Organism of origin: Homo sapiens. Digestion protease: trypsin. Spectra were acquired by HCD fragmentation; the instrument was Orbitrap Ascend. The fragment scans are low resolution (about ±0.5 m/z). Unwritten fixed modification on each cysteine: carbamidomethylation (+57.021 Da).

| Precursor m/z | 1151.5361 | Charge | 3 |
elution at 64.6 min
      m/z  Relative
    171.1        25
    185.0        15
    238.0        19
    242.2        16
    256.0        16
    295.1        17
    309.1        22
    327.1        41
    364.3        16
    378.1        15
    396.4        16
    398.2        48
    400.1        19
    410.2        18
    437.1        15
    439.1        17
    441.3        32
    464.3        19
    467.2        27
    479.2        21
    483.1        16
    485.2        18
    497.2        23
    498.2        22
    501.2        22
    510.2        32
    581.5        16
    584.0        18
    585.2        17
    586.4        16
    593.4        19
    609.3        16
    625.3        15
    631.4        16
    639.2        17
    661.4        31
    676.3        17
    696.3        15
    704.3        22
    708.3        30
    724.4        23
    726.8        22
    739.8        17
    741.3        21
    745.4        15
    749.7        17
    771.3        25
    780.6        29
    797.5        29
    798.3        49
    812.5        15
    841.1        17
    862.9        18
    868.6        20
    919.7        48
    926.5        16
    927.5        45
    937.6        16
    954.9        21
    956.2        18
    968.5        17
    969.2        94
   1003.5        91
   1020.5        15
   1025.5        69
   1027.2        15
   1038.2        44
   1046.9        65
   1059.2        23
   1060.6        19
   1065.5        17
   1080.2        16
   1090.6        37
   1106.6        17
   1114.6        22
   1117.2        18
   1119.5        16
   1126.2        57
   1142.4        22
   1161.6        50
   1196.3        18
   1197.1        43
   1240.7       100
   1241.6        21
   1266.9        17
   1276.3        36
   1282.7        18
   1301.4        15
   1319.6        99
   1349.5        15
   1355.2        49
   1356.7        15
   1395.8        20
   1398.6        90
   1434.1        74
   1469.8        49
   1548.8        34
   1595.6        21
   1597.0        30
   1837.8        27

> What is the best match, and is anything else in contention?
{"STAPSAAASASASAAASSPAGGGAEALELLEHCGVCR[Label:13C(6)15N(4)]": "99%"}

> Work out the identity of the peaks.
171.1 is b2-H2O, 185.0 is y1, 242.2 is b3-H2O, 327.1 is y2-H2O, 464.3 is y7++, 501.2 is y4, 661.4 is y5, 724.4 is b18++, 797.5 is b10-H2O, 798.3 is y6, 919.7 is y17++, 927.5 is y7, 954.9 is y18++, 1003.5 is y19++, 1020.5 is b26-H2O++, 1046.9 is y20++, 1060.6 is b13, 1065.5 is y34+++, 1090.6 is y21++, 1126.2 is y22++, 1161.6 is y23++, 1197.1 is y24++, 1240.7 is y25++, 1276.3 is y26++, 1282.7 is y10, 1319.6 is y27++ or b31-H2O++, 1355.2 is y28++, 1395.8 is y11, 1398.6 is y29++, 1434.1 is y30++, 1469.8 is y31++, 1548.8 is y33++, 1595.6 is y13, 1597.0 is y34++, 1837.8 is y17

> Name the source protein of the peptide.
Transcription intermediary factor 1-beta (TRIM28, Q13263), residues 33 to 69.

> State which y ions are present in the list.
y1, y4, y5, y6, y7, y10, y11, y13, y17, y18, y19, y20, y21, y22, y23, y24, y25, y26, y28, y29, y30, y31, y33 and y34.

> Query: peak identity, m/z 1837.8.
Ion y17 is the peak at m/z 1837.8: the last 17 residues (GGGAEALELLEHCGVCR), charge 1+.

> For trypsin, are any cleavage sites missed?
The peptide contains none.